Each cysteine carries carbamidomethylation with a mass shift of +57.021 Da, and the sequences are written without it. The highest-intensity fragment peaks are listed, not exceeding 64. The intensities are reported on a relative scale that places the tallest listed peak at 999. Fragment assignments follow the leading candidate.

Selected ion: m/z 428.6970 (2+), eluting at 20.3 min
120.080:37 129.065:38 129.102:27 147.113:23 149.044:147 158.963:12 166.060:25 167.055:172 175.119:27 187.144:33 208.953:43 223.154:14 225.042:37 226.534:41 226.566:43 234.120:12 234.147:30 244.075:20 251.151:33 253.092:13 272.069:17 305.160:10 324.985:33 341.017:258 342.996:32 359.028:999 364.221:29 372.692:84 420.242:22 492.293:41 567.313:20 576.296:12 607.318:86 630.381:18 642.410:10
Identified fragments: y1 at 147.113 | y2 at 234.147 | y4 at 420.242 | y5 at 567.313 | y1-H2O at 129.102 | b2-H2O at 272.069 | imm(F) at 120.080
First choice: ECFSVSK, probability 90%
Modifications: only the fixed ones; Mass error: -0.2 ppm; Precursor neutral mass: 855.379 Da

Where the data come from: The sample material stems from Fomitopsis pinicola. For digestion, trypsin was used. Note that the instrument was Orbitrap Exploris 480.